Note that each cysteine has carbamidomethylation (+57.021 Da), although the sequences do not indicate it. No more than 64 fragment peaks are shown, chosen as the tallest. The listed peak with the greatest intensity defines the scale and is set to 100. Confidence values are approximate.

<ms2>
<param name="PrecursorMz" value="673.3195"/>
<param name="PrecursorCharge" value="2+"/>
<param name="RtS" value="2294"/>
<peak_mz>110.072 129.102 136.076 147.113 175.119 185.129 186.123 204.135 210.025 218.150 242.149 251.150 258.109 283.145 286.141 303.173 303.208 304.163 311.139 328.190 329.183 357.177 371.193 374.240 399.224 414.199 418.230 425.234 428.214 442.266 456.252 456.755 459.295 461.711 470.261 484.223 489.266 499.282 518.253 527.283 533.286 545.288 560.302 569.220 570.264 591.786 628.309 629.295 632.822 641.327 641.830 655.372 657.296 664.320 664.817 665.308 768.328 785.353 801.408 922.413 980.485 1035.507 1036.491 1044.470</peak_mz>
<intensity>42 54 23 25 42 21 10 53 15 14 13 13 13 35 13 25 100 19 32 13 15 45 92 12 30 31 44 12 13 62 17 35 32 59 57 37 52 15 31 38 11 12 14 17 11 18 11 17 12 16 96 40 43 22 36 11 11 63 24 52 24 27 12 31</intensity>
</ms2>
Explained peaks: y6 at 785.353, y7(2+) at 461.711, y7 at 922.413, y5 at 657.296, y1 at 175.119, immonium H at 110.072, a2 at 283.145, b2 at 311.139, y8(2+) at 518.253, y8 at 1035.507, immonium Y at 136.076, parent-18(2+) at 664.320, y2 at 304.163, y9(2+) at 591.786, y6-17 at 768.328, y4 at 570.264
Hits:
#1 YFLHQSHEER (99%)
Formula: C60H84N18O18
Monoisotopic mass: 1344.6211 Da
Bond coverage: 8 of 9
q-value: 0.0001
Order taken from the database: H7-E8

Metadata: Sample organism: Homo sapiens. The peptides come from proteins digested with trypsin. Fragmentation: HCD; instrument: Q Exactive HF.